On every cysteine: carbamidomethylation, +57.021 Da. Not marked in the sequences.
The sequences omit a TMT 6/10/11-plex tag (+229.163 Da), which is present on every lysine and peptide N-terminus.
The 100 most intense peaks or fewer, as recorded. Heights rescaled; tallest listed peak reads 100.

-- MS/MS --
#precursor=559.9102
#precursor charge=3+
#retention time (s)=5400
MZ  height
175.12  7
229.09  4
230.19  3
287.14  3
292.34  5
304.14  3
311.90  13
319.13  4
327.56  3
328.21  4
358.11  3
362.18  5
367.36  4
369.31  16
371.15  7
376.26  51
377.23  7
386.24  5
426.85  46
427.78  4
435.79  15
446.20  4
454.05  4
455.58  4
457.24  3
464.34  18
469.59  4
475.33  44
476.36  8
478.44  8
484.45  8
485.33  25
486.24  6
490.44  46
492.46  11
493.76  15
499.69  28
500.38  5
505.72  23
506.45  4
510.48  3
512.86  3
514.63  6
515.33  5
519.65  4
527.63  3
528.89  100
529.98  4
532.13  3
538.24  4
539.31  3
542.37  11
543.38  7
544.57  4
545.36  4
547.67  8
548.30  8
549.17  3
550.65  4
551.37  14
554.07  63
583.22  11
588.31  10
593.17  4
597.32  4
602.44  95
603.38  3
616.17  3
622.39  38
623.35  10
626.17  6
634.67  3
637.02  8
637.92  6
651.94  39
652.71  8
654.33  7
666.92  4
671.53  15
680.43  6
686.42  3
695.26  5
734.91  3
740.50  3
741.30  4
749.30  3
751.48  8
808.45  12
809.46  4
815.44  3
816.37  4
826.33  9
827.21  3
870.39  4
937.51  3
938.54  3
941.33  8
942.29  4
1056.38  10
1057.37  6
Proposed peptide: GVVHDDMECSHY [99%]
PTMs: only the fixed ones
Elemental formula: C67[13C]4H105N18[15N]O24S2
Calculated mass: 1676.7126 Da
Precursor error: -2.3 ppm
Explained intensity: 40%
Backbone bonds with an ion: 10 of 11
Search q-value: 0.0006
Neutral mass: 1676.709 Da
Ion assignments: 287.14: b1, 311.90: b4(2+), 319.13: y2, 369.31: b5(2+), 386.24: b2, 426.85: b6(2+), 485.33: b3, 486.24: b3 13C, 492.46: b7(2+), 499.69: b11(3+), 528.89: y8(2+), 554.07: precursor-H2O(3+), 588.31: y9-H2O(2+), 622.39: b4, 623.35: b4 13C, 637.02: b9(2+), 671.53: b10-H2O(2+), 695.26: y5, 826.33: y6, 827.21: y6 13C, 941.33: y7, 942.29: y7 13C, 1056.38: y8, 1057.37: y8 13C

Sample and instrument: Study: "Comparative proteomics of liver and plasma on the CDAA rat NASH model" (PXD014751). The specimen is from Rattus norvegicus. Sample conditions: strain: Han Wistar (RjHan:WI); time: 12 weeks on diet; diet: CDAA and CSAA animals mixed in one TMT plex. Proteolytic enzyme: trypsin. Instrument = Orbitrap Fusion Lumos; fragmentation = CID. The fragment scans are low resolution (about ±0.5 m/z).